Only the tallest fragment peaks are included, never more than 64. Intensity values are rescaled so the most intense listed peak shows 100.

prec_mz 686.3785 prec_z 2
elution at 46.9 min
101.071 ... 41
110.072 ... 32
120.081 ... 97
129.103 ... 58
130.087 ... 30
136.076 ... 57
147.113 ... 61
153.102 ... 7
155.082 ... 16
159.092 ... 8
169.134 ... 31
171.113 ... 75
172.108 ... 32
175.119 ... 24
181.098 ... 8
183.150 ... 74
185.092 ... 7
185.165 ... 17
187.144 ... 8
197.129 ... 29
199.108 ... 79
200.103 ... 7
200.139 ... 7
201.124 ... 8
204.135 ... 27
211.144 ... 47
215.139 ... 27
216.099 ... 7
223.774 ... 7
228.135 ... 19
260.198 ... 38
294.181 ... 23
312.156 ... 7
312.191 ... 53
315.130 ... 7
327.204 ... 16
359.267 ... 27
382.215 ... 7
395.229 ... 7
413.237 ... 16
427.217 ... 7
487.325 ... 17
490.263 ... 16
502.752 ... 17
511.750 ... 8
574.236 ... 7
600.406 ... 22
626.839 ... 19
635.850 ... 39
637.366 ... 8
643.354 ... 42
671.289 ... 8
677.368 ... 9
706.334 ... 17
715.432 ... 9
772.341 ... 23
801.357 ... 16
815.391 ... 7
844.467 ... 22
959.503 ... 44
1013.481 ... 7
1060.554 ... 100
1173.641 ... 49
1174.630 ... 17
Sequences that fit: {"TPLTDEDIQVLK": 0.99}
Calculated mass: 1370.7293 Da
Precursor error: +9.6 ppm
Share of listed intensity explained: 66%
Bonds covered: 11 of 11
Neutral mass: 1370.742 Da
Peptide ends: one end was not made by the enzyme
Order not shown by the fragments: none
Fragment matches: y1 147.113 | y2 260.198 | y3 359.267 | y4 487.325 | y5 600.406 | y6 715.432 | y7 844.467 | y8 959.503 | y9 1060.554 | y10 1173.641 | y11^2+ 635.850 | b2 199.108 | b3 312.191 | b4 413.237 | b7 772.341 | b9 1013.481 | y1-H2O 129.103 | y1-NH3 130.087 | y11-H2O^2+ 626.839 | b2-H2O 181.098 | b3-H2O 294.181 | b4-H2O 395.229 | a2 171.113 | precursor-H2O^2+ 677.368 | PL-CO internal 183.150 | LT-CO internal 187.144 | LT-H2O internal 197.129 | QV-CO internal 200.139 | PL internal 211.144 | LT internal 215.139 | QV internal 228.135 | PLTD internal 427.217 | PLTDED internal 671.289 | Imm-Q 101.071

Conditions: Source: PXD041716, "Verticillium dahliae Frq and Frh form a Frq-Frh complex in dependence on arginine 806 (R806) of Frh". The sample derives from Verticillium dahliae JR2. The proteins were cleaved with trypsin. How were the spectra acquired? On Q Exactive HF, using HCD.